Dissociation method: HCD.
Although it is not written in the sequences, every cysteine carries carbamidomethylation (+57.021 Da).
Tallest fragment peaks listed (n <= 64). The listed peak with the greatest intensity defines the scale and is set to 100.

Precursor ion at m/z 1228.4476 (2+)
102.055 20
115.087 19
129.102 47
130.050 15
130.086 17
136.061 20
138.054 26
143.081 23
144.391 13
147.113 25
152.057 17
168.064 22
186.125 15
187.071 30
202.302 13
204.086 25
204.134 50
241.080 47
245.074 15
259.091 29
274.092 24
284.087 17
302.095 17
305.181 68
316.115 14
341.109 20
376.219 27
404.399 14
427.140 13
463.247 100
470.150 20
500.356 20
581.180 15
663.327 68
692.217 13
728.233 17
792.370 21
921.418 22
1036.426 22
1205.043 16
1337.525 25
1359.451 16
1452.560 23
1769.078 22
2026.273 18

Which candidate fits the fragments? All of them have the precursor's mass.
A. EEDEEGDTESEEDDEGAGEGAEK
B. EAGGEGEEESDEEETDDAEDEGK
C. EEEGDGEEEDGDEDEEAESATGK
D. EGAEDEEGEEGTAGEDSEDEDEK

The answer is C, EEEGDGEEEDGDEDEEAESATGK.

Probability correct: 99%
Peak assignments: 102.055 (a(1)) | 129.102 (y(1)-H2O) | 130.086 (y(1)-NH3) | 147.113 (y(1)) | 186.125 (y(2)-H2O) | 187.071 (int(EG)) | 204.134 (y(2)) | 241.080 (b(2)-H2O) | 245.074 (int(ED)) | 259.091 (b(2)) | 284.087 (int(EGD-H2O)) | 302.095 (int(EGD)) | 305.181 (y(3)) | 316.115 (int(EEG)) | 376.219 (y(4)) | 427.140 (b(4)-H2O) | 463.247 (y(5)) | 663.327 (y(7)) | 728.233 (b(7)-H2O) | 792.370 (y(8)) | 921.418 (y(9)) | 1036.426 (y(10)) | 1337.525 (y(13)) | 1452.560 (y(14))